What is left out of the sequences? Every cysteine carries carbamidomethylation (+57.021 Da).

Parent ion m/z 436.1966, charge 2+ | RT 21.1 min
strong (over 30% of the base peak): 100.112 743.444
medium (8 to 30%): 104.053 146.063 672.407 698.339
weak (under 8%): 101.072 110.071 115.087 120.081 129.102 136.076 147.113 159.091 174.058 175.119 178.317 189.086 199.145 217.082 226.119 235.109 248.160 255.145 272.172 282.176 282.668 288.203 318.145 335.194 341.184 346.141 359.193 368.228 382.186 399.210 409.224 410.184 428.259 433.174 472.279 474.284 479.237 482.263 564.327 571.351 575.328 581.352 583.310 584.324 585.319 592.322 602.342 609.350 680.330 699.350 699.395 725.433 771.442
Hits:
- [Acetyl]-MDTFSTK: near certain
Chemical formula: C37H58N8O14S
Precursor error: -0.8 ppm
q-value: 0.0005
Protein match: Tumor necrosis factor alpha-induced protein 8-like protein 1 (TNFAIP8L1, Q8WVP5)
Protein positions: 1-7
Species: Homo sapiens
Neutral mass: 870.379 Da
Matched peaks:
m/z 104.05: immonium M
m/z 120.08: immonium F
m/z 129.10: y1-H2O
m/z 146.06: a1
m/z 147.11: y1
m/z 174.06: b1
m/z 248.16: y2
m/z 335.19: y3
m/z 482.26: y4
m/z 583.31: y5
m/z 680.33: y6-H2O
m/z 698.34: y6

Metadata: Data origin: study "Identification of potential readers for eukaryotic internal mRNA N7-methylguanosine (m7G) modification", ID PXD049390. The sample derives from Homo sapiens. Sample details: strain: HepG2; material: cell lysate; extract: biotinylated RNA probe streptavidin pull-down; fraction: gel band 09. Digestion of the proteins employed trypsin. Which instrument? Orbitrap Fusion Lumos.